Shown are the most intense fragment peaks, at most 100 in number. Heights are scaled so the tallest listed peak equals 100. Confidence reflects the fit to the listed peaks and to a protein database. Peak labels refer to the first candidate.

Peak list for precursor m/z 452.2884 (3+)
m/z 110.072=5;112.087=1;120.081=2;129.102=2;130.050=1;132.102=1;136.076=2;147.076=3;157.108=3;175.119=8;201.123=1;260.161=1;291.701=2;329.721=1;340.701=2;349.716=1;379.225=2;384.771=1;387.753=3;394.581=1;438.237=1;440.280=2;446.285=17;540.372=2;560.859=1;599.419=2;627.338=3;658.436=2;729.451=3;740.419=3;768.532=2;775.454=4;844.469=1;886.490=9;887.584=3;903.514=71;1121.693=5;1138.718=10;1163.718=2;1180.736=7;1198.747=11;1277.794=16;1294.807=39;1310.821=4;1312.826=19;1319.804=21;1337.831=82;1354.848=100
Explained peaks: 112.087 -> Imm-R-NH3, 157.108 -> b2²⁺, 175.119 -> y1, 291.701 -> b4²⁺, 329.721 -> y5²⁺, 340.701 -> b5-NH3²⁺, 446.285 -> precursor-H2O³⁺, 658.436 -> y5, 1163.718 -> b9-NH3, 1180.736 -> b9, 1198.747 -> y9, 1354.848 -> precursor
Potential peptides: {"RRLRDLLTRR": "90%"}
Modified residues: none; Elemental formula: C56H107N25O14; Theoretical neutral mass: 1353.8429 Da; Precursor error: +0.3 ppm; Matched intensity: 32%; Bonds covered: 5 of 9; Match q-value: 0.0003; Organism: Homo sapiens; Neutral mass: 1353.843 Da; Order taken from the database: L3-R4, L6-R9

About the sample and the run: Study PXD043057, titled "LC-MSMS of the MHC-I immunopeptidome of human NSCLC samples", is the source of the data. Sample species: Homo sapiens. Frozen tumor tissue homogenized in CHAPS lysis buffer; MHC I complexes immunoprecipitated with W6/32 antibody beads, acid-eluted, peptides desalted on C18 stage tips; label-free nanoLC-MS/MS (C18, positive mode) on Q Exactive HF or Orbitrap Exploris 480. The sample: material: lung tumor tissue; clinical group: non-small cell lung carcinoma; extract: MHC class I immunoprecipitation (W6/32), eluted peptides. The experiment did not involve protease digestion of the sample.